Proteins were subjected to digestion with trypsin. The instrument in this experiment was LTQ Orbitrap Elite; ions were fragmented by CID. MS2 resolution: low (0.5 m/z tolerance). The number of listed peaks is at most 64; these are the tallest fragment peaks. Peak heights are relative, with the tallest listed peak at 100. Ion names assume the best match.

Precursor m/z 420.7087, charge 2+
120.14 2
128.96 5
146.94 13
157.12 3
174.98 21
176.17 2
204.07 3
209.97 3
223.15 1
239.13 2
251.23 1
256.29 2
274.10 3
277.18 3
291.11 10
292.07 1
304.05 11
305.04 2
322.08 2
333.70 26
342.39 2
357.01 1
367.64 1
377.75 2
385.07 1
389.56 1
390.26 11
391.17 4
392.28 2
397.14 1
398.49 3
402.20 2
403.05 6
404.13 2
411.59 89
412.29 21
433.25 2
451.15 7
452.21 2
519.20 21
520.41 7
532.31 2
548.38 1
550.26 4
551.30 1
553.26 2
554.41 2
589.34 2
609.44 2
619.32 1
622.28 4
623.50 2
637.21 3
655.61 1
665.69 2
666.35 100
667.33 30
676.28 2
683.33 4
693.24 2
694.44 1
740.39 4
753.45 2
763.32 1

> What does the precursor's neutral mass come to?
(m/z − 1.00728) × 2 = 839.403 Da.

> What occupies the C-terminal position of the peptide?
Lysine, i.e. K.

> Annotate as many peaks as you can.
ion	m/z
y2+	204.07
y3+	291.11
y4+	390.26
y5+	519.20
y6+	666.35
y6++	333.70
y7+	753.45
b2+	174.98
b4+	451.15
b5+	550.26
b6+	637.21
y1-H2O+	128.96
y3-NH3+	274.10
b2-H2O+	157.12
b3-H2O+	304.05
b4-H2O+	433.25
b7-H2O+	676.28
a2+ or y1+	146.94
precursor-H2O++	411.59
b4+ iso1	452.21
b5+ iso1	551.30
y6+ iso1	667.33

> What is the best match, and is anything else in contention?
#1 SSFEVSGK, 99%